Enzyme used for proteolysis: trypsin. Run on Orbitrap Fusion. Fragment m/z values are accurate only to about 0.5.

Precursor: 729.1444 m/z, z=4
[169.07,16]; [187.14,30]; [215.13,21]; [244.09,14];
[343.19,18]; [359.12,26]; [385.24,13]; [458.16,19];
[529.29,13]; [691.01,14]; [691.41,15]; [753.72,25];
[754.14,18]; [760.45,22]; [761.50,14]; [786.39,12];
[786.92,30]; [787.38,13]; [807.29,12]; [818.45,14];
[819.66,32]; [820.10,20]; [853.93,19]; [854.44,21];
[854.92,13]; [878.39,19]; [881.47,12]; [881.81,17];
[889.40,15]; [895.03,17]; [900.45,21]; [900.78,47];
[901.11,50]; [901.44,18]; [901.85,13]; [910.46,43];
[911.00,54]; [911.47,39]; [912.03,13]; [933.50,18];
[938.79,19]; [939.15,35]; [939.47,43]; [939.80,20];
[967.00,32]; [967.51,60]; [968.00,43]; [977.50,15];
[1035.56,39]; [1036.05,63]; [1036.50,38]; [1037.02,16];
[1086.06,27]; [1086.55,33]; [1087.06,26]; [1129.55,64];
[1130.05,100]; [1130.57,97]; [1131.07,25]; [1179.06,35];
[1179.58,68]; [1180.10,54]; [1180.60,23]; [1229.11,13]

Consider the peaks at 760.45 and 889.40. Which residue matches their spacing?
Spacing 128.95 -> glutamate (E), residue mass 129.04.

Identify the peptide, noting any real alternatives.
VDGGEVVSTHIIARPHENLEYVLPIR
Chance of being right: 99%

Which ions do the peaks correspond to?
a2	187.14
b2	215.13
a3	244.09
y3	385.24
b5	458.16
a6	529.29
y17+++	691.01
y19+++	753.72
y6	760.45
y6 13C	761.50
y13++	818.45
y21+++	819.66
y14++	854.44
y23+++	881.81
y7	889.40
y24+++	900.78
y15++	911.00
y25+++	939.15
y16++	967.51
y17++	1036.05
y18++	1086.55
y19++	1130.05
y20++	1179.58
y21++	1229.11

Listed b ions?
b2 and b5.

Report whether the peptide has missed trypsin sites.
It has none.

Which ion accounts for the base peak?
What appears at m/z 1130.05 is y19++, namely the last 19 residues (STHIIARPHENLEYVLPIR), charge 2+.